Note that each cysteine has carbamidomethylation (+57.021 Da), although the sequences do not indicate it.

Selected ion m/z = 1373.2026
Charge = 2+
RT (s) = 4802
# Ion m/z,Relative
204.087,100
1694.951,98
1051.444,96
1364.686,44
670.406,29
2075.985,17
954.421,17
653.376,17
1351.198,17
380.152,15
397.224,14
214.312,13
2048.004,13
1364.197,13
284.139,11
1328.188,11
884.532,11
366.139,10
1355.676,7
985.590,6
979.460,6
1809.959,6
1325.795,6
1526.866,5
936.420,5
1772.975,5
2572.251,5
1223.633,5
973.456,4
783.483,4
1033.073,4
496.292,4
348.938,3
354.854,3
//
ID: WNGYCVRDPASNVQITTIPWIVR
ID confidence: 90%
Mods: only the fixed ones
Share of listed intensity explained: 65%
Backbone bonds with an ion: 9 of 22
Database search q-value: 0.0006
From protein: Uncharacterized protein (DPMN_037637, A0A9D4RQ01)
Precursor neutral mass: 2744.391 Da
Order not shown by the fragments: W1-C5, V6-R7, P9-A10, S11-N12, V13-I15, P19-R23
Assigned peaks:
284.14 int. PW
397.22 int. IPW
496.29 int. PWIV
653.38 y5-17
670.41 y5
783.48 y6
884.53 y7
936.42 b7
973.46 b17-17^2+
985.59 y8
1033.07 y18^2+
1051.44 b8
1325.80 y11
1364.20 precursor-18^2+
1364.69 precursor-17^2+
1526.87 y13
1694.95 y15
1809.96 y16
2048.00 a18
2075.99 b18

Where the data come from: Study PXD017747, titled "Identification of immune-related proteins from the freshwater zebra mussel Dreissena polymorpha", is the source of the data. Species of origin: Dreissena polymorpha. The protein sample was treated with trypsin for digestion. Acquisition instrument: Q Exactive HF.